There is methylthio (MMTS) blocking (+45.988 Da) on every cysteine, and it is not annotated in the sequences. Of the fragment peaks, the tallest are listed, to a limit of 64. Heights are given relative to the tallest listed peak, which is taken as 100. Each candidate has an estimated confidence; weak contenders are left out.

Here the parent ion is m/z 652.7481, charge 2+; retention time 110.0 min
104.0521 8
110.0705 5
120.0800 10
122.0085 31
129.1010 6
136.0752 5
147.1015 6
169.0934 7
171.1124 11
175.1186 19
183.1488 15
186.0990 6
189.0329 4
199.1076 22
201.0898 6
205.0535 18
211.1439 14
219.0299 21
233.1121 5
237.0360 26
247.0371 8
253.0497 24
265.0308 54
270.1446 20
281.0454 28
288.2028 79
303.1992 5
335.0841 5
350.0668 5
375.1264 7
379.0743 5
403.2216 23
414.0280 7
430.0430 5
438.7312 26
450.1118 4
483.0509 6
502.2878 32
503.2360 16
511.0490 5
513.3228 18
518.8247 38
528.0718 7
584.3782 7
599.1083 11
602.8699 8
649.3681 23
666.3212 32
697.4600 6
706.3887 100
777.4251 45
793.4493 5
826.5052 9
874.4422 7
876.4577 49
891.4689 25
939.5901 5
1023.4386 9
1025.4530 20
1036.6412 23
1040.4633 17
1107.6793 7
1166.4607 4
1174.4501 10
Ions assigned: y1+ +R (175.1186), y2+ +L (288.2028), y5+ +FVD (649.3681), y6+ +G (706.3887), y7+ +A (777.4251), y8+ +N (891.4689), y9+ +C (1040.4633), b2+ +CD (265.0308), b3+ +C (414.0280), b4+ +N (528.0718), b5+ +A (599.1083), y8-NH3+ (874.4422), y9-NH3+ (1023.4386), b4-NH3+ (511.0490), a1+ (122.0085), a2+ (237.0360), CNA internal (335.0841), DCN internal (379.0743), DCNA internal (450.1118), imm(F) (120.0800)
Putative peptide: CDCNAGFVDLR (very high)
Mods: only the fixed ones
Molecular formula: C51H81N15O17S4
Theoretical neutral mass: 1303.4818 Da
Mass error: -0.1 ppm
Backbone bonds with an ion: 7 of 10
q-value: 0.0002

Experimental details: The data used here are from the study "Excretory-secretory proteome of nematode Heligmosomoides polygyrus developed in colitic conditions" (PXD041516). The sample comes from Heligmosomoides polygyrus bakeri. The sample: material: excretory-secretory products; time: L4 stage (6 days post infection). Digestion of the proteins employed trypsin. MS instrument: LTQ Orbitrap Elite.